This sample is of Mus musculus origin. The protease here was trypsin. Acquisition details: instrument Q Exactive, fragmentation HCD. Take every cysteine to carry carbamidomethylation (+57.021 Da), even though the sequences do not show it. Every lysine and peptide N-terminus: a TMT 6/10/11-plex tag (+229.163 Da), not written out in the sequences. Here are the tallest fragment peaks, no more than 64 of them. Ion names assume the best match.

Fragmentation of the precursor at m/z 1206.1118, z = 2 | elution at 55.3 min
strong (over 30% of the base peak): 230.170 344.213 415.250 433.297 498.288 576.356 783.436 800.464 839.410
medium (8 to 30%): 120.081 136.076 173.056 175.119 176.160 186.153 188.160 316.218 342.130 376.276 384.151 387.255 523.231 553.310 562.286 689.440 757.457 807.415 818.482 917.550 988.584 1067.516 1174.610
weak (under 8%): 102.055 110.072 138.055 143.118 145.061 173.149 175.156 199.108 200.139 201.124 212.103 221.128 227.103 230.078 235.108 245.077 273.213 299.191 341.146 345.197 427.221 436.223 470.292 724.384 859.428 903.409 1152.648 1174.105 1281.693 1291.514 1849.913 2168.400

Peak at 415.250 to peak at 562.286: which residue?
Here the gap is 147.036, a match for methionine (M) with oxidation with its residue mass of 147.035.

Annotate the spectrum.
102.06 [Imm-E], 136.08 [Imm-Y], 199.11 [int PE-CO], 227.10 [int PE], 230.17 [tag ion], 235.11 [int YA], 245.08 [int ED], 316.22 [a1], 342.13 [int PED], 344.21 [b1], 376.28 [y1], 387.26 [a2], 415.25 [b2], 433.30 [y2], 498.29 [b3-CH4SO], 562.29 [b3], 576.36 [y3], 689.44 [y4], 724.38 [b5-CH4SO], 800.46 [y5-H2O], 818.48 [y5], 839.41 [b6-CH4SO], 903.41 [b6], 917.55 [y6], 988.58 [y7], 1067.52 [b8-CH4SO], 1174.11 [precursor-CH4SO^2], 1849.91 [y14]

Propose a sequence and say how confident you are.
NAM(+15.99)PEDIDEYAVEIE(+14.02)GK (0.90)